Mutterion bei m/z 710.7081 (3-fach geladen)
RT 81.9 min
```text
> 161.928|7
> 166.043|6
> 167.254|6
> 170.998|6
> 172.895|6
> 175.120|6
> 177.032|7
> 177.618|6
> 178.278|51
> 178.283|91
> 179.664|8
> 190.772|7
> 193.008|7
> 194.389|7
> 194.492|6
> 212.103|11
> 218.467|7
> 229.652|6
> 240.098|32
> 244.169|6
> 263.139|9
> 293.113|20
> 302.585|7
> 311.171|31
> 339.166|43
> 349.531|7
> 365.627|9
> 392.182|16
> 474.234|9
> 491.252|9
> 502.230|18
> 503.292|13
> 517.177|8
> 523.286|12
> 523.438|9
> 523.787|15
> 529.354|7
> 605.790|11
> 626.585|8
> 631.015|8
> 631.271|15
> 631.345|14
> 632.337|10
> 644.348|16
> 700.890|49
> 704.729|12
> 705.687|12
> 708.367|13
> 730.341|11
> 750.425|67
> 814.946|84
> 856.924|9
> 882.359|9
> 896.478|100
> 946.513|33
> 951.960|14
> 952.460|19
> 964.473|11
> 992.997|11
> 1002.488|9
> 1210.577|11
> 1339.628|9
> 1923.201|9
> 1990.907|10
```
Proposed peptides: {"(pyro)-QQVYEVIELGDKLEVQTR": 0.99}
Modified residues: cyclisation to pyroglutamate on the N-terminus
Molecular formula: C94H152N24O32
Calculated mass: 2129.1004 Da
Precursor mass error: +0.9 ppm
Matched intensity: 56%
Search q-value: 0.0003
From protein: Signal transduction histidine-protein kinase/phosphatase DegS (degS, P13799)
Position in protein: 52-69
Residues the ladder does not order: Q1-Q2, E8-L9, G10-L13, V15-T17
Matched peaks: y(15)^2 (896.478), y(14)^2 (814.946), y(13)^2 (750.425), y(12)^2 (700.890), b(3) (339.166), b(2) (240.098), a(3) (311.171), internal YE (293.113), b(4) (502.230), internal VYE (392.182), y(11)^2 (644.348), b(5) (631.271), y(9)^2+i (523.787), y(16)^3+i (631.345), y(4) (503.292), y(9)^2 (523.286), a(2) (212.103), b(6) (730.341), y(5) (632.337), internal VYEV (491.252), a(4) (474.234), internal VY (263.139), y(16)^3 (631.015), y(1) (175.120)

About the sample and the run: Biological source: Bacillus subtilis subsp. subtilis str. 168. Cleavage enzyme: trypsin. MS instrument: Orbitrap Fusion Lumos.